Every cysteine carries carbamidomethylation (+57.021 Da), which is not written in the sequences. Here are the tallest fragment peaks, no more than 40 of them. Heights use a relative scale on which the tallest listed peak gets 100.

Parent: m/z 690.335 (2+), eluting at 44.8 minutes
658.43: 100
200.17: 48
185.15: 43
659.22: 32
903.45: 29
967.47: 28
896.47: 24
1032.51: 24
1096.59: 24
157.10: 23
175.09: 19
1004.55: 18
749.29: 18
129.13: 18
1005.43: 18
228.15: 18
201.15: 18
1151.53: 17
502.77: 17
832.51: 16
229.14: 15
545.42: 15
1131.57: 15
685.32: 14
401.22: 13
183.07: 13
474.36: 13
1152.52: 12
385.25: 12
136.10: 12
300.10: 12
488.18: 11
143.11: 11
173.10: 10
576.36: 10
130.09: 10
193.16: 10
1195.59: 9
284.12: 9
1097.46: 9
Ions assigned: 175.09 -> y(1); 401.22 -> y(3); 488.18 -> y(4); 749.29 -> y(6); 896.47 -> y(7); 967.47 -> y(8); 1096.59 -> y(9); 1195.59 -> y(10); 185.15 -> b(2); 284.12 -> b(3); 385.25 -> a(4); 157.10 -> a(2) or y(1)-H2O; 1097.46 -> y(9) iso1
Candidate peptides:
1) IAVEAFNM(ox)SPER (99%)
PTMs: oxidation on M8
Matched intensity: 31%
Cleavages seen: 8 of 11
Protein: Putative S-adenosyl-L-methionine-dependent methyltransferase MSMEG_0093 (MSMEG_0093, A0QNM1)
Location: 216-227

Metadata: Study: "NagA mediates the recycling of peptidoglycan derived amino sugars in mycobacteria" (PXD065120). Derived from Mycolicibacterium smegmatis. Sample details: material: whole cells; medium: Middlebrook 7H9; time: mid-exponential phase (OD600 0.8); genotype: wild type. Digestion of the proteins employed trypsin. Instrument | Orbitrap Fusion. Low-resolution MS/MS; allow 0.5 m/z on fragment masses.